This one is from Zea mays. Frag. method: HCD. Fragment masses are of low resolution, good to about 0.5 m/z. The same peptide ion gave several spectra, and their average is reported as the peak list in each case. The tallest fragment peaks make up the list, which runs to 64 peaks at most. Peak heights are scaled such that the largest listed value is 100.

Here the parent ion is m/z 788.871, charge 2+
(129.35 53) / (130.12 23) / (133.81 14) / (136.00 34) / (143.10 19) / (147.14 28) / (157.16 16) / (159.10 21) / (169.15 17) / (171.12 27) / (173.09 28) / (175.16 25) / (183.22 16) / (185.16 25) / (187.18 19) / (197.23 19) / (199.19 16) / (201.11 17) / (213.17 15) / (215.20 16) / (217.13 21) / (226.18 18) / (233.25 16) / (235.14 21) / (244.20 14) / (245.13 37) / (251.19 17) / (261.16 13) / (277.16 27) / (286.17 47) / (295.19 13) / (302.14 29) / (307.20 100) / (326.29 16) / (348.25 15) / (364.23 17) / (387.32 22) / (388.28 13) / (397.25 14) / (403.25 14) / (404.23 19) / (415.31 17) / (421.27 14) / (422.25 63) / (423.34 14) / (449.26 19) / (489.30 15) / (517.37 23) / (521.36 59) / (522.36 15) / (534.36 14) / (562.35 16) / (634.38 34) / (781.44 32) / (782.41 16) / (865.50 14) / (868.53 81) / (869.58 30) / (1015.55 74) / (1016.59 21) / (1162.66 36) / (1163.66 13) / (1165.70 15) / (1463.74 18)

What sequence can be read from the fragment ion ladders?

Since the precursor at m/z 788.871 has charge 2+, its neutral mass is 1575.727 Da.

y series | from C-terminus | start H2O + H+ (19.018):
y1 147.14: +128.12 = K/Q
y ion 307.20: +160.06 = tentatively C + G, order unknown
y ion 422.25: +115.05 = D
y ion 521.36: +99.11 = V
y ion 634.38: +113.02 = L/I
y ion 781.44: +147.06 = F
y ion 868.53: +87.09 = S
y ion 1015.55: +147.02 = F
y ion 1162.66: +147.11 = F
y ion 1463.74: +301.08 = tentatively D + W, order unknown
From the last y ion to the intact peptide (MH+): 112.99 = L/I

b ladder (N-terminus first), start = proton (1.007):
b2 171.12: +170.11 = tentatively A + V, or G + L/I, order unknown
b3 286.17: +115.05 = D
b4 415.31: +129.14 = E
b5 562.35: +147.04 = F

The complement of y 1463.74 lies 57.12 from b 171.12: G

Combined: LGDEFFSFLVD[gap 160.06](K/Q). These steps give only the mass of each gap. Leu and Ile weigh the same, so both are written L.

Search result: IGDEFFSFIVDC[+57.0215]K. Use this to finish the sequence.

C[+57.0215] accounts for the 160.06 gap (calc. 160.031).
Calculated mass 1575.728 Da; observed 1575.727 Da.

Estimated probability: 99%
Assignments:
143.10,a2
147.14,y1
171.12,b2
286.17,b3
307.20,y2
387.32,a4
397.25,b4-H2O
404.23,y3-H2O
415.31,b4
422.25,y3
423.34,y3 iso1
521.36,y4
522.36,y4 iso1
534.36,a5
562.35,b5
634.38,y5
781.44,y6
782.41,y6 iso1
868.53,y7
869.58,y7 iso1
1015.55,y8
1016.59,y8 iso1
1162.66,y9
1163.66,y9 iso1
1463.74,y12